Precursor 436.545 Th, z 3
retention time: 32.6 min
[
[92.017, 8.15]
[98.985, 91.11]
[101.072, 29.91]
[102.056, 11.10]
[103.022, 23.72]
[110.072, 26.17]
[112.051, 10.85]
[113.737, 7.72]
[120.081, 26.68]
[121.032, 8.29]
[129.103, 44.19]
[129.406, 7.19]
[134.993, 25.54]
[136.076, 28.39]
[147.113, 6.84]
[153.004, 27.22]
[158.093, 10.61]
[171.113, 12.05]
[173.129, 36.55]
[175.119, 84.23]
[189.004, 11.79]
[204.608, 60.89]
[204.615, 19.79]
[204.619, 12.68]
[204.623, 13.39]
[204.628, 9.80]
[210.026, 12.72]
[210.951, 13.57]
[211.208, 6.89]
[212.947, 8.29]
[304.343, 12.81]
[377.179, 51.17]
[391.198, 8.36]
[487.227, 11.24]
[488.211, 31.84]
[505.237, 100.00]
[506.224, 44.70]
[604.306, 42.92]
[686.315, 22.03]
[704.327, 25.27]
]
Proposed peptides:
#1 KFDDPTVQSDR: 99%
Molecular formula: C55H86N16O21; Monoisotopic mass: 1306.6153 Da; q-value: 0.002
Annotated peaks:
175.119 y_1
377.179 y_3
505.237 y_4
604.306 y_5
391.198 b_3
506.224 b_4
704.327 b_6
158.093 y_1-NH3
487.227 y_4-H2O
488.211 b_4-H2O
686.315 b_6-H2O
101.072 immonium Q
120.081 immonium F

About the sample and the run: The proteins were cleaved with trypsin. Mass spectrometer: Q Exactive.